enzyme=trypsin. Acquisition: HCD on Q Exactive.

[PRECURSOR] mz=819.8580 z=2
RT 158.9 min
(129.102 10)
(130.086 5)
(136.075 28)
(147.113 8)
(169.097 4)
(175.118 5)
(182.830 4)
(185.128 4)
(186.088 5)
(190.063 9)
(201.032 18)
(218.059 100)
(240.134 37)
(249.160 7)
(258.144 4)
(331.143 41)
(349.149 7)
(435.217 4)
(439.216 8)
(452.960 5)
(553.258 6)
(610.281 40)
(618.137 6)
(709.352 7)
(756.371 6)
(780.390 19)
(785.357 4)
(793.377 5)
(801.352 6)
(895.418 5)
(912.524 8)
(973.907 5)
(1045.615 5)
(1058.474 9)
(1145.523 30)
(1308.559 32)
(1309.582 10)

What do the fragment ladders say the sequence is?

With a charge of 2+, the precursor at m/z 819.8580 amounts to 1637.701 Da as a neutral molecule.

Reading from the C-terminal end, the y series starts at water plus a proton (19.018):
y1 147.113: +128.095 = K
y3 439.216: +292.103 = a mass that would fit E + Y
y4 553.258: +114.042 = N
y5 610.281: +57.023 = G
y6 709.352: +99.071 = V
y7 780.390: +71.038 = A
y8 895.418: +115.028 = D
y9 1058.474: +163.056 = Y
y10 1145.523: +87.049 = S
The last y ion falls 493.19 short of MH+, which corresponds to an open gap

Here is the b series, read from the N-terminus and starting from a proton (1.007):
b2 218.059: +217.052 = a mass that would fit C(+57.02) + G
b3 331.143: +113.084 = L/I

Across the two ladders, b 331.143 to the complement of y 1145.523: 163.05 = Y

These steps get as far as <gap 217.052>LYSYDAVGN<gap 292.103>K, leaving the gaps open. Leu and Ile weigh the same, so both are written L.

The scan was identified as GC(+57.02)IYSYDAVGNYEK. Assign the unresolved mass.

GC(+57.02) weighs 217.052, for the gap of 217.052.
YE weighs 292.106, for the gap of 292.103.
Whole peptide: calculated 1637.703 Da, measured 1637.701.

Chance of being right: 0.99
Annotation: 129.102: y1-H2O, 130.086: y1-NH3, 136.075: immonium Y, 147.113: y1, 190.063: a2, 218.059: b2, 258.144: y2-H2O, 331.143: b3, 439.216: y3, 553.258: y4, 610.281: y5, 709.352: y6, 780.390: y7, 895.418: y8, 1058.474: y9, 1145.523: y10, 1308.559: y11